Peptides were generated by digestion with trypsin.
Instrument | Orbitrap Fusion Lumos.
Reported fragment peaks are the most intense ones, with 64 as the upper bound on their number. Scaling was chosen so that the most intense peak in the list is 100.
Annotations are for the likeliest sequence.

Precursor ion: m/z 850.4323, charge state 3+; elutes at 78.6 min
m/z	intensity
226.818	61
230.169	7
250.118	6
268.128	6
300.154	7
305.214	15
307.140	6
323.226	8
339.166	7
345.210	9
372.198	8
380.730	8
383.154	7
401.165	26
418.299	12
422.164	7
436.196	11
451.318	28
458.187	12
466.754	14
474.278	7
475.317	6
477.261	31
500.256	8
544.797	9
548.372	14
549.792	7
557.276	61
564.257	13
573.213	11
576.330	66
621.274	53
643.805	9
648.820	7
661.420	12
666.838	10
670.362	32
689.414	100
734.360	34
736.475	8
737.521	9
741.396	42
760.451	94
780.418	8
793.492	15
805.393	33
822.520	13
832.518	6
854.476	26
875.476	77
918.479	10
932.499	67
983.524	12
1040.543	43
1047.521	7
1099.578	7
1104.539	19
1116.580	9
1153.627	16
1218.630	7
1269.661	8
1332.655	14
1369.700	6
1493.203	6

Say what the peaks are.
436.196 y3
564.257 y4
621.274 y5
734.360 y6
805.393 y7
918.479 y8
1047.521 y9
1104.539 y10
477.261 b2
576.330 b3
689.414 b4
760.451 b5
875.476 b6
932.499 b7
1116.580 b9
1332.655 b11
372.198 y3-64
500.256 y4-64
557.276 y5-64
670.362 y6-64
741.396 y7-64
854.476 y8-64
983.524 y9-64
1040.543 y10-64
1153.627 y11-64
1369.700 y13-64
661.420 a4
300.154 internal LAD
401.165 internal PSTD
305.214 tag ion

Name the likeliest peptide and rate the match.
(tmtpro)-GDVLADGPSTDLGELALGQNM(ox)R (99%)

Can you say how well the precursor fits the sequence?
Theoretical m/z 850.4327; mass error -0.5 ppm.

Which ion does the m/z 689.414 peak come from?
That peak, m/z 689.414, is b4: the first 4 residues (GDVL), charge 1+.

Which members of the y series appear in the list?
y3, y4, y5, y6, y7, y8, y9 and y10.

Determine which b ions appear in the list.
b2, b3, b4, b5, b6, b7, b9 and b11.